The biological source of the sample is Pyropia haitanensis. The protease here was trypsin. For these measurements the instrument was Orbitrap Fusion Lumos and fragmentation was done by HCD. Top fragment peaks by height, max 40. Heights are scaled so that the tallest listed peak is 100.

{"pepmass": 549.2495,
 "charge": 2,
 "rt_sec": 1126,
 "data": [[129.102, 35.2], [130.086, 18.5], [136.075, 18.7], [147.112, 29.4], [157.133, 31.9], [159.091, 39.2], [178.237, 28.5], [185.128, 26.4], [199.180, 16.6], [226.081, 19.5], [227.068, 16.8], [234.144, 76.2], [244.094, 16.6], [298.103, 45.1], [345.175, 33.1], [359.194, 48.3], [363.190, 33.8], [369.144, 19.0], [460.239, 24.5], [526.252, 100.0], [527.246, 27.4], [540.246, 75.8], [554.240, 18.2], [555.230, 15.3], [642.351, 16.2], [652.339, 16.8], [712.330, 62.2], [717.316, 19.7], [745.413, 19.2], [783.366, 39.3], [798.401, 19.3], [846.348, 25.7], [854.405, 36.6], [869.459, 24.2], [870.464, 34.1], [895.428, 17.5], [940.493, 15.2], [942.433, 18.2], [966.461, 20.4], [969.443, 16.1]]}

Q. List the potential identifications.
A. QDAAWYESK (very high)

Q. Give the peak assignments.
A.
- y1, 147.112
- y2, 234.144
- y3, 363.190
- y4, 526.252
- y5, 712.330
- y6, 783.366
- y7, 854.405
- y8, 969.443
- b2, 244.094
- y1-H2O, 129.102
- y1-NH3, 130.086
- y3-H2O, 345.175
- b2-H2O, 226.081
- b2-NH3, 227.068
- b3-NH3, 298.103
- b4-NH3, 369.144
- b5-H2O, 554.240
- b5-NH3, 555.230
- b7-H2O, 846.348
- parent-H2O^2, 540.246
- imm Y, 136.075
- imm W, 159.091

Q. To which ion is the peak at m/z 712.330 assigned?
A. m/z 712.330 corresponds to y5, i.e. the last 5 residues (WYESK), charge 1+.

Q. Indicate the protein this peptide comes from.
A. Uncharacterized protein (I4F81_007885, A0ACC3C6G3, Pyropia yezoensis), residues 128 to 136; number of other genes with the same peptide: 1.

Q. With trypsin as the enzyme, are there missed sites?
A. No missed cleavages.

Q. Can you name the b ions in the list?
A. b2.